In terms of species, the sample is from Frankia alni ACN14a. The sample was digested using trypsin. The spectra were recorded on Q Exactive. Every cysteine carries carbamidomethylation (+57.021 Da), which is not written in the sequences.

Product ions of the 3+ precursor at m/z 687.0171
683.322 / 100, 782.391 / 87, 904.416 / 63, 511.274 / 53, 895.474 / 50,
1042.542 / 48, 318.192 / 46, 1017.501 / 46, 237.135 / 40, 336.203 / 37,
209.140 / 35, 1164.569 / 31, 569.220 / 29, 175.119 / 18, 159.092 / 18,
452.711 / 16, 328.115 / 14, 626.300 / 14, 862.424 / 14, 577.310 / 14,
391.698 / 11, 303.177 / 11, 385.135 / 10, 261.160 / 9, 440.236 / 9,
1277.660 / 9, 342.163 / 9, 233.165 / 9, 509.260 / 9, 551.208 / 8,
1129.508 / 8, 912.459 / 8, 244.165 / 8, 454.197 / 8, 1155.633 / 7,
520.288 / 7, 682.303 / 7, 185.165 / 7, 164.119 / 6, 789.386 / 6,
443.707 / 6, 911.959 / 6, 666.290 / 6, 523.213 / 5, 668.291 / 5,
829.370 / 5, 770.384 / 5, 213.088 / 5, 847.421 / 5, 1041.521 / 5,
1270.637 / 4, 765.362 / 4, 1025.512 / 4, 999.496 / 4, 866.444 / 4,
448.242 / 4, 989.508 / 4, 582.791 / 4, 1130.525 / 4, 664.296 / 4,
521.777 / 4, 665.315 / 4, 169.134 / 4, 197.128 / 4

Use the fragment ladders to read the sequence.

Precursor neutral mass is 2058.029 Da (m/z 687.0171, charge state 3+).

Starting from water plus a proton (19.018), the y series reads from the C-terminus:
y1 175.119: +156.101 = R
y2 303.177: +128.058 = Q
y3 440.236: +137.059 = H
y4 511.274: +71.038 = A
y5 626.300: +115.026 = D
y6 683.322: +57.022 = G
y7 782.391: +99.069 = V
y8 895.474: +113.083 = L/I
y9 1042.542: +147.068 = F
y10 1155.633: +113.091 = L/I
The gap from the last y ion to the whole peptide (MH+) is 903.40, which corresponds to a gap that this step does not resolve

Here is the b series, read from the N-terminus and starting from a proton (1.007):
b2 237.135: +236.128 = a gap that may be H + V (this step gives no order)
b3 336.203: +99.068 = V
b5 520.288: +184.085 = a gap that may be P + S (this step gives no order)
b6 577.310: +57.022 = G
b8 789.386: +212.076 = a gap that may be D + P (this step gives no order)
b9 904.416: +115.030 = D
b10 1017.501: +113.085 = L/I
b11 1164.569: +147.068 = F
b12 1277.660: +113.091 = L/I

Partial sequence: (236.128 Da)V(184.085 Da)G(212.076 Da)DLFLVGDAHQR. Leu and Ile weigh the same, so both are written L.

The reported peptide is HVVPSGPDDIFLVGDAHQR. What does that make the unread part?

HV accounts for the 236.128 gap (calc. 236.127).
PS accounts for the 184.085 gap (calc. 184.085).
PD accounts for the 212.076 gap (calc. 212.080).
Whole peptide: calculated 2058.028 Da, measured 2058.029.

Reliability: 0.99
Ion assignments:
| m/z | ion |
|---|---|
| 683.32 | y6 |
| 782.39 | y7 |
| 904.42 | b9 |
| 511.27 | y4 |
| 895.47 | y8 |
| 1042.54 | y9 |
| 318.19 | b3-H2O |
| 1017.50 | b10 |
| 237.14 | b2 |
| 336.20 | b3 |
| 209.14 | a2 |
| 1164.57 | b11 |
| 569.22 | int PSGPDD |
| 175.12 | y1 |
| 452.71 | b9++ |
| 328.12 | int PDD |
| 626.30 | y5 |
| 862.42 | y16++ |
| 577.31 | b6 |
| 391.70 | y7++ |
| 303.18 | y2 |
| 385.14 | int GPDD |
| 261.16 | int IF |
| 440.24 | y3 |
| 1277.66 | b12 |
| 342.16 | y6++ |
| 233.17 | int IF-CO |
| 912.46 | y17++ isotope |
| 1155.63 | y10 |
| 520.29 | b5 |
| 789.39 | b8 |
| 443.71 | b9-H2O++ |
| 911.96 | y17++ |
| 666.29 | y6-NH3 |
| 770.38 | y14++ |
| 213.09 | int PD |
| 765.36 | y7-NH3 |
| 1025.51 | y9-NH3 |
| 999.50 | b10-H2O |
| 448.24 | y8++ |
| 989.51 | a10 |
| 582.79 | b11++ |
| 521.78 | y9++ |
| 665.32 | y6-H2O |
| 169.13 | int VP-CO |
| 197.13 | int VP |